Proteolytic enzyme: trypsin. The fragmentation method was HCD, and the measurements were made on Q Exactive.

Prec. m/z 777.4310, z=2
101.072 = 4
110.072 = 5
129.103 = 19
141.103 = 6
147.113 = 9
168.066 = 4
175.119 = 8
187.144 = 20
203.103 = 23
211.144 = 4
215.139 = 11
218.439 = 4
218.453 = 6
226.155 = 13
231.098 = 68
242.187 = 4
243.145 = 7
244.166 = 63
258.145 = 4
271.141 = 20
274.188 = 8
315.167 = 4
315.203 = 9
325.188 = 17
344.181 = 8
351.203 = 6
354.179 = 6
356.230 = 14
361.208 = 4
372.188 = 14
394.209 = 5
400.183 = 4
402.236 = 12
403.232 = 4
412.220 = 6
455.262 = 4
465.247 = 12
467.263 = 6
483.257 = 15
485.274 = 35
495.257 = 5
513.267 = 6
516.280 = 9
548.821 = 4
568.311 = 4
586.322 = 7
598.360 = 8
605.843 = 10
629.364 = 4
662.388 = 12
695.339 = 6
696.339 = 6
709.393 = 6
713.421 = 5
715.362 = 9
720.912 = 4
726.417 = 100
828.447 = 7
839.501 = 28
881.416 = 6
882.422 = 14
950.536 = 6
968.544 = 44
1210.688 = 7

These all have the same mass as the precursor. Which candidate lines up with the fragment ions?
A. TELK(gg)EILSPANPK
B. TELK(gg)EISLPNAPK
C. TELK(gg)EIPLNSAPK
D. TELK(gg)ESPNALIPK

Choose C, TELK(gg)EIPLNSAPK. Matches among the b and y ions: 13 for A, 14 for B, 17 for C and 11 for D.

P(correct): 99%
Fragment annotation:
mz,ion
129.103,y1-H2O
147.113,y1
203.103,a2
211.144,int IP
226.155,y2-H2O
231.098,b2
244.166,y2
315.167,int LNS
315.203,y3
325.188,int PLN
344.181,b3
354.179,int K(gg)E-H2O
356.230,int LK(gg)
372.188,int K(gg)E
402.236,y4
412.220,int PLNS
467.263,int ELK(gg)-H2O
483.257,int PLNSA
485.274,int ELK(gg)
516.280,y5
568.311,b4-H2O
586.322,b4
598.360,int LK(gg)EI
605.843,y10(2+)
629.364,y6
662.388,y11(2+)
709.393,y7-NH3
715.362,b5
726.417,y7
828.447,b6
839.501,y8
950.536,y9-H2O
968.544,y9
1210.688,y10